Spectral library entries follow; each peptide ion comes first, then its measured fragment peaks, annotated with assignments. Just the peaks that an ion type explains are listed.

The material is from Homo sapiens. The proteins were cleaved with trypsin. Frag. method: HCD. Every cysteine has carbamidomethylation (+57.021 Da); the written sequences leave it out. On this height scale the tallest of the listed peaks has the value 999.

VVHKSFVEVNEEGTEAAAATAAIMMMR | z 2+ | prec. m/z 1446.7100
110.072 258 <imm. H>
266.161 559 <int(HK)>
336.204 560 <b3>
437.203 186 <y3>
464.299 549 <b4>
551.330 167 <b5>
568.235 187 <y4>
680.389 176 <b6-18>
698.393 550 <b6>
797.468 825 <b7>
823.403 188 <y7>
926.513 317 <b8>
1025.572 777 <b9>
1066.535 264 <y10>
1137.565 190 <y11>
1279.094 211 <y24(2+)>
1347.632 999 <y25(2+)>
1437.696 633 <parent-18(2+)>
1438.708 822 <y14>
1495.696 604 <y15>
1867.827 759 <y18>
1966.895 205 <y19>
2095.962 445 <y20>
2195.005 454 <y21>
2429.126 237 <y23>
Reliability: near certain, 99%